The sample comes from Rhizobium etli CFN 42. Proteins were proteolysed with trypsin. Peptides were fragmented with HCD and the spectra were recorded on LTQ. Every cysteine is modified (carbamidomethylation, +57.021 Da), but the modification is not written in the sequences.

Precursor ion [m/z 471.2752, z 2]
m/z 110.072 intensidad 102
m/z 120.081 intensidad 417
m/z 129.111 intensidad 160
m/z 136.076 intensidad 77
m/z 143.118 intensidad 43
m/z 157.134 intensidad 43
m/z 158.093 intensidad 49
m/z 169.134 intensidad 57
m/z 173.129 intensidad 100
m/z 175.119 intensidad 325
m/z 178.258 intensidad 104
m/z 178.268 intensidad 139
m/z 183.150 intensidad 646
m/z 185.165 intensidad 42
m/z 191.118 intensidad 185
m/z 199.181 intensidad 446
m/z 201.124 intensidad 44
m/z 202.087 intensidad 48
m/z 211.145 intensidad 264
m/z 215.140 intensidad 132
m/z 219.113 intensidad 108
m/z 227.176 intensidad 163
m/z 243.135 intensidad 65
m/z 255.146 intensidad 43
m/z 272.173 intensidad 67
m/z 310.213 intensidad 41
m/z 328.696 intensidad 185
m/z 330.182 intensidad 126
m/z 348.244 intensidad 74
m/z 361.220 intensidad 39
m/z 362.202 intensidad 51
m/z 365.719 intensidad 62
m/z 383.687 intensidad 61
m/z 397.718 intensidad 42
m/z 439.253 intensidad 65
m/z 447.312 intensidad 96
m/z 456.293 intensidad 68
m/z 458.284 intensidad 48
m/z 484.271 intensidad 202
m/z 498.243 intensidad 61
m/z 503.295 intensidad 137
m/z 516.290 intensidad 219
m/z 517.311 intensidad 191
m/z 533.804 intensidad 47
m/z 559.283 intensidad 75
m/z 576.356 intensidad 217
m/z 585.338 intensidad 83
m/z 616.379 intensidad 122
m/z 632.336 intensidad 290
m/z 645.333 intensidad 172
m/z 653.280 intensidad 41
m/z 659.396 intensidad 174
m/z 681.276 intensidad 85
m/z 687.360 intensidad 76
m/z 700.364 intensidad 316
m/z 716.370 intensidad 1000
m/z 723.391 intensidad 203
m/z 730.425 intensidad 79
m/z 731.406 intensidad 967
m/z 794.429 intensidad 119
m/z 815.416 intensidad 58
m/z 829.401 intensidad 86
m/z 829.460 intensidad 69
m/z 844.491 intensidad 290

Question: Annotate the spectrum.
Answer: 158.093 -> y1-NH3 | 175.119 -> y1 | 183.150 -> a2 | 211.145 -> b2 | 310.213 -> b3 | 439.253 -> b4 | 503.295 -> y4 | 632.336 -> y5 | 731.406 -> y6 | 844.491 -> y7

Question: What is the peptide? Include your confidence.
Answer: PIVEQSLR
Estimated probability: 98%

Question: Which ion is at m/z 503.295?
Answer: The peak at m/z 503.295 is the ion y4, which here means the last 4 residues (QSLR), charge 1+.

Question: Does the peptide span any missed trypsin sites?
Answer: No site was missed.